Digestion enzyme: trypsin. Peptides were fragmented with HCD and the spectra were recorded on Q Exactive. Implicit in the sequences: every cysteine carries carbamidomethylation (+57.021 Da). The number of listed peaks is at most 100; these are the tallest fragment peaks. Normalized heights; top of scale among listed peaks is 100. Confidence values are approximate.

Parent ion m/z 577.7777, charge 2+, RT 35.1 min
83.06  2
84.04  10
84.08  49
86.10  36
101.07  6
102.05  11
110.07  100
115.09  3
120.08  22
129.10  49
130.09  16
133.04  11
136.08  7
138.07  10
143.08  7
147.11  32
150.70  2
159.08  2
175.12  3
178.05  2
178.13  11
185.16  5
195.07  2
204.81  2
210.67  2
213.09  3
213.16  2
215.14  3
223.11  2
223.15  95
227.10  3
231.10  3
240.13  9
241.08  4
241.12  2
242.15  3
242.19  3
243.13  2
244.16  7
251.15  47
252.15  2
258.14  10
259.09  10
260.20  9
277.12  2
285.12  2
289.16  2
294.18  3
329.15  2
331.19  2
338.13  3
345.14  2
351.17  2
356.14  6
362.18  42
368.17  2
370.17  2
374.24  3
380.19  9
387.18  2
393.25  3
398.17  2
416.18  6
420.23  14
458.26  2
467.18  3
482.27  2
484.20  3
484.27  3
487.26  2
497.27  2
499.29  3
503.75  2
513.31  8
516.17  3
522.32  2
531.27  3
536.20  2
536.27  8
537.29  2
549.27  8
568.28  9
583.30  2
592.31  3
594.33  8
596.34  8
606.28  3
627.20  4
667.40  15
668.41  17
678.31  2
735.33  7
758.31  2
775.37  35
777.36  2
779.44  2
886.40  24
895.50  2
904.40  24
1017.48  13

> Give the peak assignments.
147.11 -> y(1) +K | 260.20 -> y(2) +L | 420.23 -> y(3) +C | 549.27 -> y(4) +E | 678.31 -> y(5) +E | 775.37 -> y(6) +P | 904.40 -> y(7) +E | 1017.48 -> y(8) +I | 251.15 -> b(2) +HI | 380.19 -> b(3) +E | 606.28 -> b(5) +PE | 735.33 -> b(6) +E | 368.17 -> b(6)(2+) | 129.10 -> y(1)-H2O | 130.09 -> y(1)-NH3 | 242.19 -> y(2)-H2O | 531.27 -> y(4)-H2O | 886.40 -> y(7)-H2O | 362.18 -> b(3)-H2O | 223.15 -> a(2) | 215.14 -> int(IE-CO) | 227.10 -> int(EP) | 231.10 -> int(EE-CO) | 241.08 -> int(EE-H2O) | 243.13 -> int(IE) | 259.09 -> int(EE) | 338.13 -> int(EPE-H2O) | 356.14 -> int(EPE) | 516.17 -> int(PEEC) | 84.04 -> immonium E-H2O | 84.08 -> immonium K-NH3 | 86.10 -> immonium L/I | 102.05 -> immonium E | 110.07 -> immonium H | 133.04 -> immonium C(cam)

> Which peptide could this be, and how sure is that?
HIEPEECLK - 99%

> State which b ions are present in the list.
b2, b3, b5 and b6.

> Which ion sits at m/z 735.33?
mz=735.33; ion=b(6); description=the first 6 residues (HIEPEE), charge 1+

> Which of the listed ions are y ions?
y1, y2, y3, y4, y5, y6, y7 and y8.

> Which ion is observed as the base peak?
The signal at m/z 110.07 corresponds to immonium H, namely the immonium ion of histidine.